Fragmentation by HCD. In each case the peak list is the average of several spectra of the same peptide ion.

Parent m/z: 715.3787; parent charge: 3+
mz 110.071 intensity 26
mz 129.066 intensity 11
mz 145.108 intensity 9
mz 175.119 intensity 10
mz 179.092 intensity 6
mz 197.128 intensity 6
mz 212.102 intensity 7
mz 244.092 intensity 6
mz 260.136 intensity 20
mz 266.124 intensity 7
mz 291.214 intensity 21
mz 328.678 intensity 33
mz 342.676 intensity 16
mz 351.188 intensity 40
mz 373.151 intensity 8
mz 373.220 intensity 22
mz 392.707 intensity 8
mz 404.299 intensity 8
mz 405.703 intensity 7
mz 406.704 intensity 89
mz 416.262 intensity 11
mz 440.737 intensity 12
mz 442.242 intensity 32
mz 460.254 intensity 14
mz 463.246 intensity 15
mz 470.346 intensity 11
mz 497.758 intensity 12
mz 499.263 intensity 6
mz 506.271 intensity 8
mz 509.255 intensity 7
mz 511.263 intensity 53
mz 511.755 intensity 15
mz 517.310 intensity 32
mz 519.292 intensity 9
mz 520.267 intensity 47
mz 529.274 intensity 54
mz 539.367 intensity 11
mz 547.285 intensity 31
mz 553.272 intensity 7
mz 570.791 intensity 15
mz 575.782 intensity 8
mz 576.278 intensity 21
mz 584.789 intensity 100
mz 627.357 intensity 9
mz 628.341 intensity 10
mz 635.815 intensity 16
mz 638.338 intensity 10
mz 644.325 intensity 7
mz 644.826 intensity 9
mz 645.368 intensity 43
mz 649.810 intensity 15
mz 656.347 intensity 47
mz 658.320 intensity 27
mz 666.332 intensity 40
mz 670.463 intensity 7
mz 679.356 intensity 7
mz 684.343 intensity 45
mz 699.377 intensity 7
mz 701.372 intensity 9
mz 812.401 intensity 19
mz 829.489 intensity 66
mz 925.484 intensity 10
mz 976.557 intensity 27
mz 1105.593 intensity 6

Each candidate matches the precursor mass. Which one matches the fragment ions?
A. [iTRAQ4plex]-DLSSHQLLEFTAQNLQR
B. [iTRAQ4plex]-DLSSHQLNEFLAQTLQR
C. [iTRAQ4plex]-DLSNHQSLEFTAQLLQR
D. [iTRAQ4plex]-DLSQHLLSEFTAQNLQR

Selected: B, [iTRAQ4plex]-DLSSHQLNEFLAQTLQR. b and y ion matches: 12 for A, 20 for B, 11 for C and 5 for D.

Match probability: 99%
Ions assigned: 584.79 -> b9 2+; 406.70 -> b6 2+; 829.49 -> y7; 529.27 -> b4-H2O; 511.26 -> b8-H2O 2+; 656.35 -> a5; 520.27 -> b8 2+; 684.34 -> b5; 645.37 -> y5; 666.33 -> b5-H2O; 517.31 -> y4; 442.24 -> b3-H2O; 547.29 -> b4; 976.56 -> y8; 658.32 -> b10 2+; 110.07 -> immonium H; 373.22 -> b2; 576.28 -> b9-NH3 2+; 260.14 -> b1; 812.40 -> b6; 342.68 -> b5 2+; 511.76 -> b8-NH3 2+; 649.81 -> b10-NH3 2+; 463.25 -> b7 2+; 460.25 -> b3; 416.26 -> y3; 925.48 -> b7; 175.12 -> y1; 628.34 -> y5-NH3; 145.11 -> intact tag; 627.36 -> y5-H2O; 519.29 -> a4; 575.78 -> b9-H2O 2+; 266.12 -> int(HQ); 699.38 -> y6-NH3; 1105.59 -> y9; 244.09 -> int(NE)